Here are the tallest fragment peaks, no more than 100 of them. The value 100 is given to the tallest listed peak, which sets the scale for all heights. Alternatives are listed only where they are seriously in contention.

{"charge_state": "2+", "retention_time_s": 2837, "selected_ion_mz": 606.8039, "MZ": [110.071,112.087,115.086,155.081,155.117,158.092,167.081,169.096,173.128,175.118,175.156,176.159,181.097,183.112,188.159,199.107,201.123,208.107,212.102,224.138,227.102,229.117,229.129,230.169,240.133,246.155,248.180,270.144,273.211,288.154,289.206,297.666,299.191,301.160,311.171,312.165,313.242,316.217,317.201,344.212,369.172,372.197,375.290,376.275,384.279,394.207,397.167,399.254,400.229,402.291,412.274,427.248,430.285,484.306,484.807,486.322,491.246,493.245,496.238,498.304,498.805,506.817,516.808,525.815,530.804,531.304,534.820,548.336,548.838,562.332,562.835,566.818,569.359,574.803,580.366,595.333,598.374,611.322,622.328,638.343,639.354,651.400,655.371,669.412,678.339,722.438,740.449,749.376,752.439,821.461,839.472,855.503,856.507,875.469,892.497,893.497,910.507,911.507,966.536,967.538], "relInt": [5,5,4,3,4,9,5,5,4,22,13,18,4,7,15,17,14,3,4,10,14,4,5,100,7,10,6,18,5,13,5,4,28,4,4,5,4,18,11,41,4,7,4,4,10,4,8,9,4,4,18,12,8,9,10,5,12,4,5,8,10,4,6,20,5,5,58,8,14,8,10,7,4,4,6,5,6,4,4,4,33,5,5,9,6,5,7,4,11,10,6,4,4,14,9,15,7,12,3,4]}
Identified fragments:
175.12: y1
246.16: y2
397.17: b1
678.34: b4
749.38: b5
158.09: y1-NH3
229.13: y2-NH3
400.23: y4-CH4SO
639.35: y7-CH4SO
752.44: y8-CH4SO
412.27: b2-H3PO4
580.37: b4-H3PO4
651.40: b5-H3PO4
722.44: b6-H3PO4
369.17: a1
574.80: p-CH4SO(2+)
112.09: imm R-NH3
230.17: tag ion
Rank 1: [+229.1629]-S[+79.9663]LPAAAM[+15.9949]AR, 90%
Formula: C45[13C]4H87N13[15N]O17PS; Calculated monoisotopic mass: 1211.5936 Da; Error: -0.3 ppm; Matched intensity: 26%; Precursor neutral mass: 1211.593 Da; Order not fixed by the main ion series: L2-A4, A6-M7

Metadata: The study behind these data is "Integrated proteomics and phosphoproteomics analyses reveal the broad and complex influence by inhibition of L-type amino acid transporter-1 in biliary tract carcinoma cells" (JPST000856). In terms of species, the sample is from Homo sapiens. Conditions of this sample: strain: KKU-100; material: biliary tract cancer cells; extract: IMAC phosphopeptide enrichment. Digestion of the proteins employed trypsin. Tandem mass spectra were obtained on Q Exactive.